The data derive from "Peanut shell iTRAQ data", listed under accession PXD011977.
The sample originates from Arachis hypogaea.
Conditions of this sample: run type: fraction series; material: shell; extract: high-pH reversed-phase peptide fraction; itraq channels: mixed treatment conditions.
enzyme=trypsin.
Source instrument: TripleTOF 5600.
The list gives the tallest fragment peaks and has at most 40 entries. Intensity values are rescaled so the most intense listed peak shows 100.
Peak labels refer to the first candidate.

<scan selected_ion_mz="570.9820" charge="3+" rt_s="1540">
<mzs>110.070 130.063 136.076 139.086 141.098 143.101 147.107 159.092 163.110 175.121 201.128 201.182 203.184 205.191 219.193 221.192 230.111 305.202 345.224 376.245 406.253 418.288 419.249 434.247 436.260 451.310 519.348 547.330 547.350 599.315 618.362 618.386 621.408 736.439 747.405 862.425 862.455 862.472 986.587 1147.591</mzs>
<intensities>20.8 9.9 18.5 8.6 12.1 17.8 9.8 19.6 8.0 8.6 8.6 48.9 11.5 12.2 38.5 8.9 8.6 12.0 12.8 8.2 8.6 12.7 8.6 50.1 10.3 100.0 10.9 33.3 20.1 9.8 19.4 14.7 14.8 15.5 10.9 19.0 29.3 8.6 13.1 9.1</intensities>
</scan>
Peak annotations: 451.31 is y1; 621.41 is y3; 736.44 is y4; 434.25 is b1; 547.33 is b2; 618.36 is b3; 747.41 is b4; 862.43 is b5; 1147.59 is y8-NH3; 406.25 is a1
Top candidate: (itraq8)-ELAEDIDGLK(itraq8)
Chance of being right: 99%
Theoretical neutral mass: 1709.9661 Da
Precursor error: -24.5 ppm
Share of listed intensity explained: 39%
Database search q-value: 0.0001
Observed mass: 1709.924 Da
Order not shown by the fragments: G8-L9